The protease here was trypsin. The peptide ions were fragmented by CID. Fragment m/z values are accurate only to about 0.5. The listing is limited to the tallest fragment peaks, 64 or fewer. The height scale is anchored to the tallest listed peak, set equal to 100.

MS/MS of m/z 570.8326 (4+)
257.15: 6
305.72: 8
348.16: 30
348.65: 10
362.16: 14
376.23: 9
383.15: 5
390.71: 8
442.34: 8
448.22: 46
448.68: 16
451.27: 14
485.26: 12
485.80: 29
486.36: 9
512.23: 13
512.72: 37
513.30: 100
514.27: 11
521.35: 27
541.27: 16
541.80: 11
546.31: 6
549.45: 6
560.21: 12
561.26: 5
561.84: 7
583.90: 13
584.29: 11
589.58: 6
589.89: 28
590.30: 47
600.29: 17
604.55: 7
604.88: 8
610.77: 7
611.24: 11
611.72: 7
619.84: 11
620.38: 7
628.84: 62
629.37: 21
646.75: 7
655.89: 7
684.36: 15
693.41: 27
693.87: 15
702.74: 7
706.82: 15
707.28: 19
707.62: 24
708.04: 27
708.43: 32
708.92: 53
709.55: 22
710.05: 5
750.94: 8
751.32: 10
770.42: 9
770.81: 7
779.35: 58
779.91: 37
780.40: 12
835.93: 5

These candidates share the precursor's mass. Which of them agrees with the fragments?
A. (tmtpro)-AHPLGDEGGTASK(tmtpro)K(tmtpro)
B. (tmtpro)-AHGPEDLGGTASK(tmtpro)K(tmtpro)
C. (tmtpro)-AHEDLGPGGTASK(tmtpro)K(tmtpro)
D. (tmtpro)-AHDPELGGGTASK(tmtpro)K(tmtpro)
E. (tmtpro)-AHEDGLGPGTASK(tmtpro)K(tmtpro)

Select A ((tmtpro)-AHPLGDEGGTASK(tmtpro)K(tmtpro)). Matched b and y ion counts: 25 for A, 16 for B, 16 for C, 16 for D and 14 for E.

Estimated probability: 0.99
Matched peaks: {"b2^2": 257.15, "b3^2": 305.72, "a1": 348.16, "b1": 376.23, "b5^2": 390.71, "b6^2": 448.22, "y1": 451.27, "a2": 485.26, "b7^2": 512.72, "b2": 513.30, "b2 13C": 514.27, "b8^2": 541.27, "y12^3": 590.30, "y7^2": 628.84, "b11^2": 655.89, "y8^2": 693.41, "y9^2": 751.32, "y10^2": 779.35, "y11^2": 835.93}